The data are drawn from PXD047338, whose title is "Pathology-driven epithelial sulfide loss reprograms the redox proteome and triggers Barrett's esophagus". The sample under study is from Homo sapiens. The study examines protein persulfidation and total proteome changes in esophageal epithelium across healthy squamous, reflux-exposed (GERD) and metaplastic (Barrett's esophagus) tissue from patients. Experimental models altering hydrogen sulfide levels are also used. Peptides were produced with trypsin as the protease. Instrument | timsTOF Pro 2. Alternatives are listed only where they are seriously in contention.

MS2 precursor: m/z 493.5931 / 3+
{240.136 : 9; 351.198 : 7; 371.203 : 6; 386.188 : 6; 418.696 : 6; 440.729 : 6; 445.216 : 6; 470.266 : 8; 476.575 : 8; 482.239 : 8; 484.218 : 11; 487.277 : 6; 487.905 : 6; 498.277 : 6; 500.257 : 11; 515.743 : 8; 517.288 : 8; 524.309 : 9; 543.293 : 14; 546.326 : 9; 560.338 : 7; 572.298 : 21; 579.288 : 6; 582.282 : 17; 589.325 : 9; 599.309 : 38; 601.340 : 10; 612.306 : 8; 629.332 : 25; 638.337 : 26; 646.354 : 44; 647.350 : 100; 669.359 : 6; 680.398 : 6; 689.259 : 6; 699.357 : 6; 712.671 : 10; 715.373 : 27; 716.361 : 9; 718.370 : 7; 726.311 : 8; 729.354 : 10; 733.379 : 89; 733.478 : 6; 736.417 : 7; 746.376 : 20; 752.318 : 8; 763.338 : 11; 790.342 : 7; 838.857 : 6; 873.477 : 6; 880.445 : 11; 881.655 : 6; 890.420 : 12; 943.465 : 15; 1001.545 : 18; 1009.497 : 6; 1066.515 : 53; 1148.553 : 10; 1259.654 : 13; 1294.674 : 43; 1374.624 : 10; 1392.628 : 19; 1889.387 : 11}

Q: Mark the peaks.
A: internal GANK = 371.203; y8++ = 440.729; b5 = 470.266; prec-NH3+++ = 487.905; y5-NH3 = 572.298; b6-NH3 = 582.282; y5 = 589.325; b6 = 599.309; y6-NH3 = 629.332; y12-H2O++ = 638.337; y6 = 646.354; y12++ = 647.350; y7-H2O = 715.373; y7-NH3 = 716.361; b7-NH3 = 729.354; y7 = 733.379; b7 = 746.376; y8 = 880.445; b9 = 890.420; b10-H2O = 943.465; y9 = 1009.497; y10 = 1066.515; y11-NH3 = 1148.553

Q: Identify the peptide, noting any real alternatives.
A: GQKVGEFSGANKEK - 99%

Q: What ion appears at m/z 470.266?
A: It is b5 at m/z 470.266: the first 5 residues (GQKVG), charge 1+.

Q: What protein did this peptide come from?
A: Thioredoxin (TXN, P10599), residues 83 to 96.

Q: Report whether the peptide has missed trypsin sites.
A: Missed cleavages: 2; C-terminal to K3 and K12.

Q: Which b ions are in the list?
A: b5, b6, b7 and b9.